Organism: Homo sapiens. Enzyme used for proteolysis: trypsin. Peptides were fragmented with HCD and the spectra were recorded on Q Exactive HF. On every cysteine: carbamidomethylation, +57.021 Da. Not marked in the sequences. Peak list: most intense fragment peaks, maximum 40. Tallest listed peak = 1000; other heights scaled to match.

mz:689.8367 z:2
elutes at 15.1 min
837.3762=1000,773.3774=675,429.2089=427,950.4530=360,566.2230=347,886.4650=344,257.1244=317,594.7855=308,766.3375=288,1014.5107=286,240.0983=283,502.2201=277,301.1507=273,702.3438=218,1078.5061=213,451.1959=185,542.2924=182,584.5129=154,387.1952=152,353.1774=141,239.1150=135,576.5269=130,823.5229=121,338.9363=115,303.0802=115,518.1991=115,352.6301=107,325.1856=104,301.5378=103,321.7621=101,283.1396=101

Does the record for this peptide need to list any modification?
Yes, specifically lactylation on K7 and oxidation on M9.

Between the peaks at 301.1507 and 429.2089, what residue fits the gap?
The gap is 128.0582, which matches glutamine (Q), residue mass 128.0586.

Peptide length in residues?
The peptide has 11 residues.

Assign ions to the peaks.
| m/z | ion |
|---|---|
| 257.1244 | internal QQ |
| 283.1396 | b3-H2O |
| 301.1507 | b3 |
| 387.1952 | y3-CH4SO |
| 429.2089 | b4 |
| 451.1959 | y3 |
| 542.2924 | b5 |
| 566.2230 | y4 |
| 594.7855 | y9-H2O^2+ |
| 702.3438 | y5-CH4SO |
| 766.3375 | y5 |
| 773.3774 | y6-CH4SO |
| 837.3762 | y6 |
| 886.4650 | y7-CH4SO |
| 950.4530 | y7 |

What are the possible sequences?
TAQQIAK(lac)DM(ox)ER
ID confidence: 0.90
Other possibilities: nothing close

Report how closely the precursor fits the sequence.
The error is +2.2 ppm, given a calculated m/z of 689.8352.